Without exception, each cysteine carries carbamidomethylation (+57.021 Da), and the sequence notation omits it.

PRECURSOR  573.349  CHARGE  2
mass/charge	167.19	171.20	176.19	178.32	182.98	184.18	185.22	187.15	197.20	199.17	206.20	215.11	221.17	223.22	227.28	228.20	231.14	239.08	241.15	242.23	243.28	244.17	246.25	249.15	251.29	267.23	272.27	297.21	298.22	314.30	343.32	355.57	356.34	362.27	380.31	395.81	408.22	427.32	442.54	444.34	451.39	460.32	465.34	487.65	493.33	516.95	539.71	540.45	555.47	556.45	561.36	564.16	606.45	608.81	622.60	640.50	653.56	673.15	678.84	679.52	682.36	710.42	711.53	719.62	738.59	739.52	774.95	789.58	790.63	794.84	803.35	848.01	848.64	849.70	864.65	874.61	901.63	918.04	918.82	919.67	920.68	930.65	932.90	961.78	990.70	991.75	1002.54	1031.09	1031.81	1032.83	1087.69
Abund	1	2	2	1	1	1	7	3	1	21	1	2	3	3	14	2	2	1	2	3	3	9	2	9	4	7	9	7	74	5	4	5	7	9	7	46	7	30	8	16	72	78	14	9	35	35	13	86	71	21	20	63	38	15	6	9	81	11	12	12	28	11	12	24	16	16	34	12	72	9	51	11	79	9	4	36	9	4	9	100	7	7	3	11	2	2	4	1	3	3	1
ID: LIEHLLEIR[Label:13C(6)15N(4)] (0.99)
Elemental formula: C46[13C]6H90N10[15N]4O14 | Intensity explained: 57% | Backbone bonds with an ion: 8 of 8 | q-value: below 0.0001 | Protein match: HPr kinase/phosphorylase (hprK, A6QF68) | Residues: 194-202 | Species: Staphylococcus aureus
Fragment annotation: y1-H2O 167.19, y1 185.22, a2 199.17, b2 227.28, y2 298.22, b3 356.34, y6++ 395.81, y3 427.32, y7++ 460.32, b4 493.33, y8++ 516.95, y4 540.45, prec-H2O++ 564.16, b5 606.45, y5 653.56, b6 719.62, y6 790.63, b7 848.64, b7 isotope 849.70, y7-H2O 901.63, y7 919.67, y7 isotope 920.68, b8 961.78, y8 1032.83

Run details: The specimen is from Staphylococcus aureus subsp. aureus str. Newman. Recorded for this sample: strain: Newman; material: cells; medium: chemically defined medium without methionine; treatment: methionine addition after methionine deprivation; dose: 10 mM methionine. Peptides were produced with trypsin as the protease. Fragment m/z values are accurate only to about 0.5.